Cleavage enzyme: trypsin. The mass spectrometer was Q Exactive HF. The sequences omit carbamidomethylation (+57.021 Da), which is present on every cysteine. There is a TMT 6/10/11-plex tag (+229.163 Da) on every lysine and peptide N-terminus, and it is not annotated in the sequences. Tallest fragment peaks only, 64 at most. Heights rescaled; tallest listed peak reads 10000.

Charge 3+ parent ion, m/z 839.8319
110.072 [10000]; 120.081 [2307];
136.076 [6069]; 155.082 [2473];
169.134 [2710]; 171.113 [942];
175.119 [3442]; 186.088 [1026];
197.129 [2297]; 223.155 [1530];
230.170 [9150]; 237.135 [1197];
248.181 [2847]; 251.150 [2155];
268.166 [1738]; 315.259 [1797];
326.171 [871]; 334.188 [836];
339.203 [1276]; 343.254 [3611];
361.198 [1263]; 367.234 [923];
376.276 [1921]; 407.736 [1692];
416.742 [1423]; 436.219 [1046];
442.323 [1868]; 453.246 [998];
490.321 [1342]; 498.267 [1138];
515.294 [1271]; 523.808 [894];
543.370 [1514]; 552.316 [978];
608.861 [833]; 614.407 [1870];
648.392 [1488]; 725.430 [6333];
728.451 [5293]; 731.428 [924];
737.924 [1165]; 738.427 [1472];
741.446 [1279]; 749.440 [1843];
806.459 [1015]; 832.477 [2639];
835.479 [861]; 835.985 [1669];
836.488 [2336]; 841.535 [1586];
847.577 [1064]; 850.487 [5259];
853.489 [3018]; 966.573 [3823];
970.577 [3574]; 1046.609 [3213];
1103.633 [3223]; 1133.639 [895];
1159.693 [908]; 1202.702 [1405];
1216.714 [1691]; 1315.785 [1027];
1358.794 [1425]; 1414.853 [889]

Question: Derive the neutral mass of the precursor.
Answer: M = (m/z − 1.00728) × 3 = 2516.474 Da.

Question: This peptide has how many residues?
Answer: It has 22 residues.

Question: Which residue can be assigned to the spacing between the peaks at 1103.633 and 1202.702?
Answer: The difference is 99.069, which corresponds to valine (V), residue mass 99.068.

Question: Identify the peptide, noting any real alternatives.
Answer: IFGTTTPVIGVVHLQPLPTAAR
Reliability: high

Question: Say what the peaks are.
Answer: {"175.119": "y1", "515.294": "y5", "725.430": "y7", "853.489": "y8", "966.573": "y9", "1103.633": "y10", "552.316": "y10^2+", "1202.702": "y11", "1358.794": "y13", "343.254": "b1", "490.321": "b2", "648.392": "b4", "749.440": "b5", "850.487": "b6", "1046.609": "b8", "1159.693": "b9", "1216.714": "b10", "1315.785": "b11", "1414.853": "b12", "498.267": "y5-17", "835.479": "y8-18", "731.428": "b5-18", "832.477": "b6-18", "315.259": "a1", "169.134": "int PV-28", "171.113": "int IG", "197.129": "int PV", "223.155": "int HL-28", "237.135": "int VH", "251.150": "int HL", "339.203": "int LQP", "367.234": "int PVIG", "110.072": "immonium H", "120.081": "immonium F", "230.170": "whole tag"}
Apparently also in the isolation window: LVTANLEYPGLANVPVHLDFDKNK/4 at m/z 839.48, with y1 376.276, b2 442.323, b3 543.370, b4 614.407, b5 728.451, b6 841.535, y3 847.577, b7 970.577, b8 1133.639